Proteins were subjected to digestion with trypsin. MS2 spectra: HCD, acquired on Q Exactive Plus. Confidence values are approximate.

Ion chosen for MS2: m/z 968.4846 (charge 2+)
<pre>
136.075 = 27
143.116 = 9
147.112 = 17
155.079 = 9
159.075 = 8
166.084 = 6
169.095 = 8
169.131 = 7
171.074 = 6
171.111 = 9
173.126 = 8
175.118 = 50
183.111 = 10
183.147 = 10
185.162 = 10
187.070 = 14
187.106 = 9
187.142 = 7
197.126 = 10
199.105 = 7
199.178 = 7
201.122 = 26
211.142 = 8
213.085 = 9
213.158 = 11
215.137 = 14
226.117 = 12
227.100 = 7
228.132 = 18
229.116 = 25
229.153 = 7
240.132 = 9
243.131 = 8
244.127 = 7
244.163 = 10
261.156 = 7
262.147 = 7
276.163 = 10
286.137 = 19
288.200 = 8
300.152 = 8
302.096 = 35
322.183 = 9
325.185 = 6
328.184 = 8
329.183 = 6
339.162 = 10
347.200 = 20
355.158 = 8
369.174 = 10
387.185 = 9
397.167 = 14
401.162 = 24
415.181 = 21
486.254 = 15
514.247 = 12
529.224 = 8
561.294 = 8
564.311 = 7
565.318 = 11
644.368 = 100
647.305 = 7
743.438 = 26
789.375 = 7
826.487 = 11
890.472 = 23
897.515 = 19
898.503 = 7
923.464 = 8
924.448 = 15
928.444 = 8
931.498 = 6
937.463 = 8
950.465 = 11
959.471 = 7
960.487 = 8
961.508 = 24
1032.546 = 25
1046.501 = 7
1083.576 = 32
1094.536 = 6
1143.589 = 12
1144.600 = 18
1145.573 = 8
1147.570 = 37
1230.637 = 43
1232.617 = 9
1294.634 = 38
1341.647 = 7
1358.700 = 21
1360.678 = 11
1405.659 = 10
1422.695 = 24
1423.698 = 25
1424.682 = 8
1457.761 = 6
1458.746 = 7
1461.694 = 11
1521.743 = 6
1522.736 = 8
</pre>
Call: LDGEVQFDAAM[+15.9949]VPSIATR, very likely
Mods: oxidation on M11
Elemental formula: C83H134N22O29S
Bonds covered: 14 of 17
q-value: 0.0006
Observed mass: 1934.955 Da
Ion assignments: 175.12 y_1, 201.12 a_2, 229.12 b_2, 276.16 y_2, 286.14 b_3, 302.10 int DGE, 347.20 y_3, 387.19 a_4, 397.17 b_4-H2O, 401.16 int DGEV, 415.18 b_4, 486.25 a_5, 514.25 b_5, 644.37 y_6, 743.44 y_7, 789.38 b_7, 890.47 y_8, 897.52 y_9-CH4SO, 959.47 prec-H2O++, 961.51 y_9, 1032.55 y_10, 1083.58 y_11-CH4SO, 1147.57 y_11, 1230.64 y_12-CH4SO, 1294.63 y_12, 1358.70 y_13-CH4SO, 1405.66 y_13-NH3, 1422.70 y_13, 1423.70 y_13 iso1, 1457.76 y_14-CH4SO, 1521.74 y_14, 1522.74 y_14 iso1